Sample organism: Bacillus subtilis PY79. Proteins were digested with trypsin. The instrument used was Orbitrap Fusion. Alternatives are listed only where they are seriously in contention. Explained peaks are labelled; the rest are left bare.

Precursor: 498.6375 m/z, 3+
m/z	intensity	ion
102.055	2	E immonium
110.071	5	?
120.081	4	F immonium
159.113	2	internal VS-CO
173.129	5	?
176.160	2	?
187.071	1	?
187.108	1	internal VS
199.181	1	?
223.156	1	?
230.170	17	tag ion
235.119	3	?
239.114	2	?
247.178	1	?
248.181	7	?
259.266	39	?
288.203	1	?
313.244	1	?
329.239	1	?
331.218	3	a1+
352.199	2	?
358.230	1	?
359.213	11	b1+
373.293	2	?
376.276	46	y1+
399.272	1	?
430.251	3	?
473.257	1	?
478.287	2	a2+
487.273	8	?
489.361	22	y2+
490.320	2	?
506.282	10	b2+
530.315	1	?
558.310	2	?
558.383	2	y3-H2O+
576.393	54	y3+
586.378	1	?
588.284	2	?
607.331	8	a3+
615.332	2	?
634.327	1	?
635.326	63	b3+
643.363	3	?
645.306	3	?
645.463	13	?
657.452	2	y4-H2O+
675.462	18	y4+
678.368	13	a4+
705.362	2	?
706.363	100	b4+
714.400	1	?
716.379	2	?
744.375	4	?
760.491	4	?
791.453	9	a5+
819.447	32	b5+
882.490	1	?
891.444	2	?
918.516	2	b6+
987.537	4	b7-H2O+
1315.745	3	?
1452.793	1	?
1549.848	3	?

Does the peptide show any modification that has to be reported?
Yes, as follows: a TMT 6/10/11-plex tag on the N-terminus and a TMT 6/10/11-plex tag on K9.

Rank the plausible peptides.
{"(+229.16)-EFEAIVSLK(+229.16)": "99%"}

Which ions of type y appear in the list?
y1, y2, y3 and y4.

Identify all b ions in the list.
b1, b2, b3, b4, b5 and b6.